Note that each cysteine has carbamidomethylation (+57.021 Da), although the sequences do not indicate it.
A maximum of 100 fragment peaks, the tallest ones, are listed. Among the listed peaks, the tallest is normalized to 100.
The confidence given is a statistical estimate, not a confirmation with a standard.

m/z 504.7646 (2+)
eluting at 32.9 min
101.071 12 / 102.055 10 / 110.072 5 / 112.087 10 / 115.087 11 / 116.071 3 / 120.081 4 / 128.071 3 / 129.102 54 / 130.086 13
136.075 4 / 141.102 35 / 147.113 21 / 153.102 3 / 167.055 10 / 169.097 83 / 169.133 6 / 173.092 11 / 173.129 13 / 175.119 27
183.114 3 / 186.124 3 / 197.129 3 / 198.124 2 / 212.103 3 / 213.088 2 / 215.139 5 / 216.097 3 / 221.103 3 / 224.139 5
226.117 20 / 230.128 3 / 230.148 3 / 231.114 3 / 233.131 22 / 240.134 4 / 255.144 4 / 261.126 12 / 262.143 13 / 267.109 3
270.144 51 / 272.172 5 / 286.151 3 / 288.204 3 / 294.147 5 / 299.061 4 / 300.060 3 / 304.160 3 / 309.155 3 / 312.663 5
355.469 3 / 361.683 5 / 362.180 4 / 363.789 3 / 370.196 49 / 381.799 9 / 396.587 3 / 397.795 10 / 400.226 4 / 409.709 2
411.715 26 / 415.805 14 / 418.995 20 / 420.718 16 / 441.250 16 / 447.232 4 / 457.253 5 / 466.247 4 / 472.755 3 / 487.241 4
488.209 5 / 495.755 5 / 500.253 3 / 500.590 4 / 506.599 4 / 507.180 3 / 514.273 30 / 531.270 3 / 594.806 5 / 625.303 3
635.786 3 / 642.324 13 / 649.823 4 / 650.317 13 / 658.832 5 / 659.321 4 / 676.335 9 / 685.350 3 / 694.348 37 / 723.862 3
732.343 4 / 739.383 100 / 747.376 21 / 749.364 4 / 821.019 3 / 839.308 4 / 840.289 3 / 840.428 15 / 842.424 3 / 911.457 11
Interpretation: PATPQGGGAPR, 0.99
Molecular formula: C42H69N15O14; Taxon: Homo sapiens; Residues whose order the peaks leave open: G8-A9
Peak identities: imm. Q (101.07); imm. R-NH3 (112.09); a(2) (141.10); b(2) (169.10); AT internal (173.09); y(1) (175.12); PQ-CO internal (198.12); PQ internal (226.12); y(2)-NH3 (255.14); b(3) (270.14); y(2) (272.17); y(8)-NH3^2 (361.68); y(8)^2 (370.20); y(4) (400.23); y(9)-H2O^2 (411.72); y(9)^2 (420.72); y(10)-H2O^2 (447.23); y(5) (457.25); precursor-H2O^2 (495.76); y(6) (514.27); y(7)-NH3 (625.30); y(7) (642.32); y(8) (739.38); y(9) (840.43); y(10) (911.46)

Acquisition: Sample source (organism): Homo sapiens. The sample: strain: primary erythroid progenitor (CFU-E) cells; material: whole cell lysate; clinical group: healthy donor; treatment: unstimulated, growth factor deprived; method: label-free LC-MS/MS, Q Exactive. Proteolysis: trypsin. The experiment used HCD for fragmentation.